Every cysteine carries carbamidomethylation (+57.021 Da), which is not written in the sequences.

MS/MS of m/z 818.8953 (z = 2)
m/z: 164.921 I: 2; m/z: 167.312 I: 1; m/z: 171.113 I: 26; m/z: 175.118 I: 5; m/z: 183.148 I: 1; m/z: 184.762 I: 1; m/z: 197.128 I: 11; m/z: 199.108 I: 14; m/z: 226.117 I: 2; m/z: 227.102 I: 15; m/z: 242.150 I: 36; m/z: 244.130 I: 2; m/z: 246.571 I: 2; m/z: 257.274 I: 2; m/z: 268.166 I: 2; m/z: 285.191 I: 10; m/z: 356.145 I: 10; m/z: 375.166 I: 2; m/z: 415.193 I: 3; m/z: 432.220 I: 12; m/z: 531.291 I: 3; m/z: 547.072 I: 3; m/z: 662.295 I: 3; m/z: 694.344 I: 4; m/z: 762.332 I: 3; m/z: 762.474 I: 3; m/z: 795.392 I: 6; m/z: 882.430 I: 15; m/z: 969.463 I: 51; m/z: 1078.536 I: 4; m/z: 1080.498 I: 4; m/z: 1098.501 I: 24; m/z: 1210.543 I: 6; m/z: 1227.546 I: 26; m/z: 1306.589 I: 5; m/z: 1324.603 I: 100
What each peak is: 1324.603: y12; 969.463: y9; 242.150: b3; 1227.546: y11; 171.113: b2; 1098.501: y10; 227.102: internal-PE; 199.108: internal-PE-CO; 356.145: internal-PEE; 1306.589: y12-H2O; 175.118: y1; 1080.498: y10-H2O
Ranked matches:
* LGAAPEEESAYVTGSR	very likely, 85%
Modifications: none
Theoretical neutral mass: 1635.7740 Da
Explained intensity: 76%
Cleavages seen: 7 of 15
Measured neutral mass: 1635.776 Da

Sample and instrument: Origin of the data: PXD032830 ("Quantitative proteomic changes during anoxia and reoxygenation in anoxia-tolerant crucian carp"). The sample: organism: Carassius carassius. Digestion: trypsin. Note that the instrument was Q Exactive.